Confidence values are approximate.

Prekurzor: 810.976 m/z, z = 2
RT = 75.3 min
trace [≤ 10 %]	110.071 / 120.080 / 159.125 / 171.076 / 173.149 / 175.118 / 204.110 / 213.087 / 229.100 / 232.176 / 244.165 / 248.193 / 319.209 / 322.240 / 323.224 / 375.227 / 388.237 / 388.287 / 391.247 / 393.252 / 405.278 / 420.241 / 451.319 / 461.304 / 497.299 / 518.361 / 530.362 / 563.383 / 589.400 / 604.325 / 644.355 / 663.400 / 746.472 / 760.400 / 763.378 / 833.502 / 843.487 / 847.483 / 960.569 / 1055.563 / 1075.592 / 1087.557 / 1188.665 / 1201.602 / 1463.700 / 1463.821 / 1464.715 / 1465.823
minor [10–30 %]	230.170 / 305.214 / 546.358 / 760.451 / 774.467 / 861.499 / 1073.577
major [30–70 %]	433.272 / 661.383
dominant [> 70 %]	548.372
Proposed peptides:
#1 [+304.2071]-QLDLSPDPK[+304.2071] (99%)
Formula: C60[13C]14H123N13[15N]4O22 | Calculated mass: 1619.9380 Da | Bonds covered: 8 of 8 | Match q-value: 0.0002 | Measured neutral mass: 1619.937 Da | Order taken from the database: none
Peaks accounted for:
* 451.319 = y1
* 548.372 = y2
* 663.400 = y3
* 760.451 = y4
* 847.483 = y5
* 960.569 = y6
* 1075.592 = y7
* 433.272 = b1
* 546.358 = b2
* 661.383 = b3
* 774.467 = b4
* 861.499 = b5
* 1073.577 = b7
* 530.362 = y2-H2O
* 644.355 = b3-NH3
* 843.487 = b5-H2O
* 1055.563 = b7-H2O
* 405.278 = a1
* 518.361 = a2
* 746.472 = a4
* 833.502 = a5
* 213.087 = internal PD
* 305.214 = whole tag

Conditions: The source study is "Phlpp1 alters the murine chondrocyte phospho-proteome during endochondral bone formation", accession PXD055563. Sample from Mus musculus. Sample details: material: chondrocytes; extract: total protein (unenriched); fraction: 03. Digested with trypsin. MS/MS acquired on Orbitrap Fusion Lumos.